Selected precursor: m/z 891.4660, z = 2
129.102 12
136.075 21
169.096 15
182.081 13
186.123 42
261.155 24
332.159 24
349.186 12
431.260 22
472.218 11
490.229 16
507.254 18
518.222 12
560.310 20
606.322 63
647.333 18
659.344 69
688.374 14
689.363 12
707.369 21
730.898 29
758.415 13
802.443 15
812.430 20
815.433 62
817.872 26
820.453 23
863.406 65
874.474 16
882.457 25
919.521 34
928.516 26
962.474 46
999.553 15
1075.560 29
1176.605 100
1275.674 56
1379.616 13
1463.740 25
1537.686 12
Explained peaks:
  261.155 y2
  431.260 y4
  647.333 y6
  863.406 y8
  962.474 y9
  1075.560 y10
  1176.605 y11
  1275.674 y12
  730.898 y13²⁺
  812.430 y14²⁺
  507.254 b4
  606.322 b5
  707.369 b6
  820.453 b7
  919.521 b8
  129.102 y1-H2O
  490.229 b4-NH3
  689.363 b6-H2O
  802.443 b7-H2O
  882.457 precursor-H2O²⁺
  349.186 internal YK[Carbamidomethyl]
  136.075 immonium Y
Call: ASYK[Carbamidomethyl]VTLVSESEGLNK
Probability: 0.90
Formula: C77H128N20O28
Precursor error: -1.8 ppm
Cleavages seen: 10 of 15
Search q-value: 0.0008
Precursor neutral mass: 1780.917 Da
Order not shown by the fragments: A1-S2, S9-E10, S11-E12, G13-L14, N15-K16

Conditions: Protein cleavage by trypsin. Precursors were fragmented using HCD; instrument: Q Exactive.